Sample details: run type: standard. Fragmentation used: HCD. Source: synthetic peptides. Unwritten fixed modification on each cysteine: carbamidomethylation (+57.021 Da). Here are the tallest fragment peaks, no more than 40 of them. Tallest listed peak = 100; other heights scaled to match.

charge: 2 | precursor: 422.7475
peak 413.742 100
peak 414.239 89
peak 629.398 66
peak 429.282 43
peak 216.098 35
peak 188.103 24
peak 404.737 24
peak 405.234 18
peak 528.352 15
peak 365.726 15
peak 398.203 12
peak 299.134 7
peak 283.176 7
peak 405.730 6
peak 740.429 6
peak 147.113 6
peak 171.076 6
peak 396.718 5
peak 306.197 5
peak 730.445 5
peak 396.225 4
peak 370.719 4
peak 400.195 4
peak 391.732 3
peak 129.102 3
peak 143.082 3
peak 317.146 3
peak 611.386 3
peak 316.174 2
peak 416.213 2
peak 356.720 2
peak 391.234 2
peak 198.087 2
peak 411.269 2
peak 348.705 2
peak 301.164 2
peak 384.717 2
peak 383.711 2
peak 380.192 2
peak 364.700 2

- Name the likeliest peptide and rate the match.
  NTTVPGKK
Confidence: 0.99

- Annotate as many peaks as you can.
  129.102 (y1-H2O); 147.113 (y1); 188.103 (a2); 198.087 (b2-H2O); 216.098 (b2); 283.176 (int PGK); 299.134 (b3-H2O); 306.197 (y6-H2O(2+)); 317.146 (b3); 356.720 (y7-H2O(2+)); 365.726 (y7(2+)); 398.203 (b4-H2O); 411.269 (y4-H2O); 413.742 (prec-H2O(2+)); 414.239 (prec-NH3(2+)); 416.213 (b4); 429.282 (y4); 528.352 (y5); 611.386 (y6-H2O); 629.398 (y6); 730.445 (y7)

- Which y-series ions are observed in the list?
  y1, y4, y5, y6 and y7.

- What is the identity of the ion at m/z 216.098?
  m/z 216.098 is identified as b2, representing the first 2 residues (NT), charge 1+.